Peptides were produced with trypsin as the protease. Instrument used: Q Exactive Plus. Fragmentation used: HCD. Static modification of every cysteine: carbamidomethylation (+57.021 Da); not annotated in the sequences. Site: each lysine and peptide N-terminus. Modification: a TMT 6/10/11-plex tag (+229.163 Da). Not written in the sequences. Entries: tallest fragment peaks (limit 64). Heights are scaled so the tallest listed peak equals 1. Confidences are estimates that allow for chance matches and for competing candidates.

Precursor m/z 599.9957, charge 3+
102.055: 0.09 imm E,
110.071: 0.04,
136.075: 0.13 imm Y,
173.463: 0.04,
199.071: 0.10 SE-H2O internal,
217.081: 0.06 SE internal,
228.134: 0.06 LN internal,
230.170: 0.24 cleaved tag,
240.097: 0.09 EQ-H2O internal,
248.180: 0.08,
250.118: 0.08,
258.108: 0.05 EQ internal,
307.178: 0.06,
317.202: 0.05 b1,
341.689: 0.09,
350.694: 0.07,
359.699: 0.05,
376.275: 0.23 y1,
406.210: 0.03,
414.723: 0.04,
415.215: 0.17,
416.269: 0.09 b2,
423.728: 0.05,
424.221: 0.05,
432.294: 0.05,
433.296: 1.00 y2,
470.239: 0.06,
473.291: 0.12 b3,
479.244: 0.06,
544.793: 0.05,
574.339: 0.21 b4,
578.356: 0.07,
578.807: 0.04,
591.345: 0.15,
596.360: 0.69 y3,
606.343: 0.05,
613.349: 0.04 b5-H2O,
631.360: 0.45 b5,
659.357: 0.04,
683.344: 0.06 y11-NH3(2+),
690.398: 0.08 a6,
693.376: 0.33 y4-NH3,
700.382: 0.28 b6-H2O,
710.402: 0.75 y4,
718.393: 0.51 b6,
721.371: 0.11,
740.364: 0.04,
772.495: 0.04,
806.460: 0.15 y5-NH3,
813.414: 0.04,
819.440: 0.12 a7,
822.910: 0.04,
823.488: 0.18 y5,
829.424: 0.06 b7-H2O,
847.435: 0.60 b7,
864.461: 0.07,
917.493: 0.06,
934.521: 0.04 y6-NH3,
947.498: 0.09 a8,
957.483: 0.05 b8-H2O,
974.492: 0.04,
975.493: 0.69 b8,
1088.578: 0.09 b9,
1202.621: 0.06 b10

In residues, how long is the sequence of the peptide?
The peptide is 13 residues long.

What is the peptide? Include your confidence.
SVGTGSEQLNYGK (99%)